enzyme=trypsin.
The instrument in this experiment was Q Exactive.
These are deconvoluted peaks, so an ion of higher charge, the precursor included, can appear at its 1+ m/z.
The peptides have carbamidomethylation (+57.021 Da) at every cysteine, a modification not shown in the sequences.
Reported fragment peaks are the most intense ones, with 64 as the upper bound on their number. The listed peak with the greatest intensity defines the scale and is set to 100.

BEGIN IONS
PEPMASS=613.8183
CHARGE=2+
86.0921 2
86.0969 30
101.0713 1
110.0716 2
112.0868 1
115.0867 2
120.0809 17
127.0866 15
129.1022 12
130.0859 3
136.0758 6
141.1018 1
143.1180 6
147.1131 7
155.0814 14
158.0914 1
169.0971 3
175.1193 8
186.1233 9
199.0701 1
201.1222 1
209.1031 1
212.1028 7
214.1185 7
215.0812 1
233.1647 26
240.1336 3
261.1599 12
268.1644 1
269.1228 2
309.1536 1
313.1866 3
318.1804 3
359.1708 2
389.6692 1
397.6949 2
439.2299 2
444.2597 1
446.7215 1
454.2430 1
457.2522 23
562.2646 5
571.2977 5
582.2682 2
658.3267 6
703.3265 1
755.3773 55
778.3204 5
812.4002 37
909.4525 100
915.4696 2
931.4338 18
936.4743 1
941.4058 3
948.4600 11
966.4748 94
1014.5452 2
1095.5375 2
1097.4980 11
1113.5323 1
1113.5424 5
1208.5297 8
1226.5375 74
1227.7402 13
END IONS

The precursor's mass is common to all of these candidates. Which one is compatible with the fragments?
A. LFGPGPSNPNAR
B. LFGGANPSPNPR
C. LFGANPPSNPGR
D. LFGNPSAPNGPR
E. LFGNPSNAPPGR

Answer: A (LFGPGPSNPNAR). Matched b and y ions per candidate: 11 for A, 6 for B, 6 for C, 6 for D and 6 for E.

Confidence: 0.99
Peak labels: 909.4525 = y9; 966.4748 = y10; 755.3773 = y7; 812.4002 = y8; 86.0969 = immonium L/I; 233.1647 = a2; 457.2522 = y4; 120.0809 = immonium F; 127.0866 = internal-GP-28; 155.0814 = internal-GP; 261.1599 = b2; 948.4600 = y10-18; 175.1193 = y1; 212.1028 = internal-NP; 658.3267 = y6; 571.2977 = y5; 1113.5424 = y11; 318.1804 = b3; 397.6949 = y8-18(2+); 1095.5375 = y11-18; 359.1708 = internal-FGPG; 454.2430 = b5-18; 446.7215 = y9-17(2+); 112.0868 = immonium R-17; 309.1536 = internal-GPGP; 158.0914 = y1-17